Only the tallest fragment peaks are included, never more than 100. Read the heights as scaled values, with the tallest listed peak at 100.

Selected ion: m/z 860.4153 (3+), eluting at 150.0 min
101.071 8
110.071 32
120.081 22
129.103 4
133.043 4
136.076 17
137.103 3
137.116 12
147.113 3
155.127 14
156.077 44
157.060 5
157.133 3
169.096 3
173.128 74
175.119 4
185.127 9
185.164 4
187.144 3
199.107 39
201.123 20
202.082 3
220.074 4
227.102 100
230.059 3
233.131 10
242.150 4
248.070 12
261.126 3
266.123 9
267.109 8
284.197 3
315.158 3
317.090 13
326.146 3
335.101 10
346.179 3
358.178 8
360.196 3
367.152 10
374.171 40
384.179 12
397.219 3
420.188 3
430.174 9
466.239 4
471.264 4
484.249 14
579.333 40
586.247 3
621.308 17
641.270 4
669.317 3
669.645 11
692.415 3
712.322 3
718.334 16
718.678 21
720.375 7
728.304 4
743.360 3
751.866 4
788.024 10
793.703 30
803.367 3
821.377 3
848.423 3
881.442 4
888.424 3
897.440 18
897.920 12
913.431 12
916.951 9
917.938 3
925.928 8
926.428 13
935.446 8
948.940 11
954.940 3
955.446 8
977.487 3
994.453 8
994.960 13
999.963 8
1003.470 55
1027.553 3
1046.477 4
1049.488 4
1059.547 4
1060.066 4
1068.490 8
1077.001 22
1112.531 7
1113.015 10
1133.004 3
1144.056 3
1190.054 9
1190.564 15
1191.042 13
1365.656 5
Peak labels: y1 +H 156.077, y3 +LQ 397.219, y4 +S 484.249, y5 +H 621.308, y6 +V 720.375, y7 +Q 848.423, y8 +E 977.487, y12 1365.656, y13^2 +H 751.866, y16^2 +SGF 897.440, y17^2 +D 954.940, y18^2 +P 1003.470, y19^2 +F 1077.001, y21^2 +PE 1190.054, y21^3 793.703, b2 +SL 201.123, y2-H2O 266.123, y2-NH3 267.109, y4-H2O 466.239, y13-NH3^2 743.360, y16-H2O^2 888.424, y18-H2O^2 994.453, y18-NH3^2 994.960, y19-NH3^2 1068.490, y20-NH3^2 1133.004, a2 173.128, int. PEF 374.171, int. PEFPD 586.247, int. PDSGFH 641.270, imm Q 101.071, imm H 110.071, imm F 120.081, y21^2+i 1190.564
Candidate peptides: {"SLPEFPDSGFHSSLTEQVHSLQH": "confident, 99%"}
Calculated mass: 2578.2088 Da
Precursor mass error: +5.9 ppm
Protein match: Centrosomal protein of 97 kDa (CEP97, Q8IW35)
Species: Homo sapiens
Precursor neutral mass: 2578.224 Da

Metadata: Organism(s): Homo sapiens. Experimental condition: material: formalin-fixed paraffin-embedded tumor tissue; clinical group: diffuse large B-cell lymphoma; mixed: patient tumor and super-SILAC cell line standard; extract: tryptic peptides, strong anion exchange fractionation. Tandem mass spectra were obtained by HCD.